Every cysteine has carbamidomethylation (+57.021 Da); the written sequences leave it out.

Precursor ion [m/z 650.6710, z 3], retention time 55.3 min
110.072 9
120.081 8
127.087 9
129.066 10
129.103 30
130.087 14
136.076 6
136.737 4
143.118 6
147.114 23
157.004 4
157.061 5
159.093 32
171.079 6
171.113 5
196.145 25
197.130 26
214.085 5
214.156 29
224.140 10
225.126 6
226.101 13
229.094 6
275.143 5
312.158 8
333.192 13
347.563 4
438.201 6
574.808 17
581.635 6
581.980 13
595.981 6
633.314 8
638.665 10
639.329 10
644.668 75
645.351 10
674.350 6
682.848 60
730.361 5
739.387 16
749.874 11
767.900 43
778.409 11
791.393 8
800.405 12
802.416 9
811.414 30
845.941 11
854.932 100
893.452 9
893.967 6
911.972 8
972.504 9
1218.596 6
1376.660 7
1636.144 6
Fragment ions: y1 (147.11); y2 (333.19); y9^2 (574.81); y10^2 (639.33); y11^2 (682.85); y12^2 (739.39); y13^2 (767.90); y14^2 (811.41); y15^2 (854.93); y1-H2O (129.10); y1-NH3 (130.09); y14-H2O^2 (802.42); b2-H2O (224.14); b2-NH3 (225.13); b3-NH3 (312.16); b14-H2O^2 (749.87); b15-H2O^2 (800.41); b16-H2O^2 (893.45); a2 (214.16); p-H2O^3 (644.67); int. GI-CO (143.12); int. GI (171.11); imm(W) (159.09)
Putative peptide: QLSSGISEIRQTSETWK
Probability correct: 99%
Close rivals: n/a
Molecular formula: C83H136N24O30
Calculated monoisotopic mass: 1948.9854 Da
Mass error: +2.9 ppm
Bonds covered: 9 of 16
Precursor neutral mass: 1948.991 Da
Order taken from the database: Q1-L2, I9-T15

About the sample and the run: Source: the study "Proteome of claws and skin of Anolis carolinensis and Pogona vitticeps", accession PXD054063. The study's record names Anolis carolinensis and Pogona vitticeps. Sample conditions: material: back skin. Proteolytic enzyme: trypsin. The measurements used Orbitrap Exploris 480 as the mass spectrometer and HCD for fragmentation.